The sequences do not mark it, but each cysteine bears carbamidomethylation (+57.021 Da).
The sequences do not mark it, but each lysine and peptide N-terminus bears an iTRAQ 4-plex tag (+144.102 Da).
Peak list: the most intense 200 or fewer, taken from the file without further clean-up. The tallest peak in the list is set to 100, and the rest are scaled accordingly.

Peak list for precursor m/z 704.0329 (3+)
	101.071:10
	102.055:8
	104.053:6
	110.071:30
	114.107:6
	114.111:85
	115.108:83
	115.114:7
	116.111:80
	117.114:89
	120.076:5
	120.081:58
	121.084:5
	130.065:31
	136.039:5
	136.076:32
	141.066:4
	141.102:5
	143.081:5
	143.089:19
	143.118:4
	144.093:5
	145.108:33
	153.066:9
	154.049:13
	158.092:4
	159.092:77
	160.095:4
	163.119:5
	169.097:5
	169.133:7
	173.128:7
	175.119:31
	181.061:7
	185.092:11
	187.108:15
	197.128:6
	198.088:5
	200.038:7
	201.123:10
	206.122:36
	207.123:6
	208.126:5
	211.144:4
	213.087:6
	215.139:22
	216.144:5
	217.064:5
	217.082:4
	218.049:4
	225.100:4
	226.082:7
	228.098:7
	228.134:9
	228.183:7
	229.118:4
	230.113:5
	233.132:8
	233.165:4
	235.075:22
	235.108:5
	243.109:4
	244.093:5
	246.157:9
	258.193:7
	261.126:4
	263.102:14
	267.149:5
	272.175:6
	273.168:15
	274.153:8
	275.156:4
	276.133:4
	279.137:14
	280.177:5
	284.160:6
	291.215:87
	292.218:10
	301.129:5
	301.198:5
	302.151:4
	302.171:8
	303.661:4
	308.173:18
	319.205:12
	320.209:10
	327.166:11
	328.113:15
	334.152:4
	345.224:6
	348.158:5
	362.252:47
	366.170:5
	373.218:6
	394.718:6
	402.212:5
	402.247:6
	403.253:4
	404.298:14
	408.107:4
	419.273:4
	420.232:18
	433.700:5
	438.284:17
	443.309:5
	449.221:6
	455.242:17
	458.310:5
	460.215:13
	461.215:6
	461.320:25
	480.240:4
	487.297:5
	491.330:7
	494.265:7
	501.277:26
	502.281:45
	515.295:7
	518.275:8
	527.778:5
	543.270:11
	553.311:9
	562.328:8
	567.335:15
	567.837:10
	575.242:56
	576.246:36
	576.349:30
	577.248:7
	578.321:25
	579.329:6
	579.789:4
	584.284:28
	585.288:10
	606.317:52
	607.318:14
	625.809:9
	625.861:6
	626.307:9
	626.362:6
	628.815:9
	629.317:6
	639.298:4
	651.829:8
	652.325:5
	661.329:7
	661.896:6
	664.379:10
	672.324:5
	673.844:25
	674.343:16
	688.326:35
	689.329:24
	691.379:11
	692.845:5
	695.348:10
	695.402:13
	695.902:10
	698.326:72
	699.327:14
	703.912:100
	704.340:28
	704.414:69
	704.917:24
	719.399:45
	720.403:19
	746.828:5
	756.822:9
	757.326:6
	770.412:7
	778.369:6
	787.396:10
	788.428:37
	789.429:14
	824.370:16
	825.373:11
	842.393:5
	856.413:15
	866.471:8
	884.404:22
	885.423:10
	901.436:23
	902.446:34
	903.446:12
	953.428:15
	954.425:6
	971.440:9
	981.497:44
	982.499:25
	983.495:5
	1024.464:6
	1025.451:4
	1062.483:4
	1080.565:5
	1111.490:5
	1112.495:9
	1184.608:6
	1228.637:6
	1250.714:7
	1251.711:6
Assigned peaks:
291.215 → y1
362.252 → y2
461.320 → y3
576.349 → y4
691.379 → y5
788.428 → y6
394.718 → y6(2+)
273.168 → b1
420.232 → b2
606.317 → b3
719.399 → b4
866.471 → b5
981.497 → b6
1080.565 → b7
345.224 → y2-NH3
443.309 → y3-H2O
770.412 → y6-H2O
578.321 → a3
328.113 → int PDD
101.071 → imm. Q
120.081 → imm. F
159.092 → imm. W
145.108 → intact tag
114.107 → reporter ion
114.111 → reporter ion
115.108 → reporter ion
115.114 → reporter ion
116.111 → reporter ion
117.114 → reporter ion
121.084 → imm. F+i
160.095 → imm. W+i
292.218 → y1+i
579.329 → a3+i
607.318 → b3+i
720.403 → b4+i
789.429 → y6+i
982.499 → b6+i
983.495 → b6+2i
Candidate peptides:
- QFWIFDVQNPDDVAK	very high, 99%
Formula: C93[13C]6H144N22[15N]2O27 | Precursor mass error: -0.3 ppm | Explained intensity: 37% | Backbone bonds with an ion: 13 of 14 | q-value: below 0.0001 | From protein: Platelet glycoprotein 4 (Cd36, Q08857) | Neutral mass: 2109.077 Da | Stretches of unproven order: Q8-N9

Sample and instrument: This sample is of Mus musculus origin. Experimental condition: material: sperm; itraq mix: Cmtm4 knockout and wild type. The digestion used trypsin. Recorded on Q Exactive.